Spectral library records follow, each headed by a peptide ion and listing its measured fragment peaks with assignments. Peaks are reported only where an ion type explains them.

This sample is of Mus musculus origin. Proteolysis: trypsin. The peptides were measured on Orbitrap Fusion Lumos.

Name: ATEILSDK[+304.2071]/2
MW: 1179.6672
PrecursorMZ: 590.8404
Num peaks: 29
145.097 7 a2
155.081 35 b2-H2O
173.092 14 b2
199.180 4 internal-IL-CO
201.123 2 internal-LS
203.103 1 internal-TE-CO
213.087 4 internal-TE-H2O
215.139 13 internal-EI-CO
227.175 5 internal-IL
231.097 9 internal-TE
243.133 9 internal-EI
284.124 72 b3-H2O
302.134 39 b3
305.214 10 intact tag
326.170 2 internal-TEI-H2O
344.181 6 internal-TEI
374.726 1 y4-H2O++
387.223 9 a4
397.207 8 b4-H2O
415.218 13 b4
451.319 40 y1
510.291 1 b5-H2O
566.346 28 y2
635.367 5 y3-H2O
653.377 100 y3
748.452 4 y4-H2O
766.460 52 y4
879.546 8 y5
1008.586 1 y6
ID confidence: 99%

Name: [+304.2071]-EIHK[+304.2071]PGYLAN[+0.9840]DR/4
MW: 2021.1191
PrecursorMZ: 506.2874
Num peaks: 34
110.071 78 imm. H
111.073 6 imm. H isotope
136.076 12 imm. Y
155.081 16 internal-PG
158.092 3 y1-NH3
175.119 36 y1
251.150 3 internal-IH
273.119 6 y2-NH3
290.146 100 y2
305.214 69 intact tag
318.145 18 internal-PGY
388.146 4 y3-NH3
405.173 19 y3
406.262 8 a1
431.228 3 internal-PGYL
434.257 74 b1
459.184 2 y4-NH3
476.210 18 y4
502.266 2 internal-PGYLA
519.346 15 a2
547.341 93 b2
570.367 2 internal-HK[+304.2071]
589.294 11 y5
617.292 3 internal-PGYLAN[+0.9840]
656.405 21 a3
683.453 3 internal-IHK[+304.2071]
684.400 28 b3
752.357 11 y6
809.377 25 y7
906.430 49 y8
1088.707 13 a4
1116.702 35 b4
1270.776 5 b6
1338.735 4 y9
ID confidence: 99%

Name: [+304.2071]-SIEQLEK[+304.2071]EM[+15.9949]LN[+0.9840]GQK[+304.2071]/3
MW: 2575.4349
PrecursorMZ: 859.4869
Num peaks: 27
305.213 29 intact tag
364.250 5 a1
392.245 27 b1
451.319 31 y1
477.336 7 a2
505.329 17 b2
562.352 5 y2-NH3
579.378 9 y2
606.377 3 a3
634.372 25 b3
636.398 100 y3
751.425 50 y4
762.429 27 b4
838.150 14 p-CH4SO+++
856.972 3 b9++
864.508 12 y5
875.514 18 b5
947.545 12 y6-CH4SO
1011.544 4 y6
1076.588 6 y7-CH4SO
1436.856 8 b7
1537.900 4 a8
1565.900 15 b8
1637.927 3 y9-CH4SO
1648.932 11 b9-CH4SO
1762.015 5 b10-CH4SO
2008.106 24 y12-CH4SO
ID confidence: 99%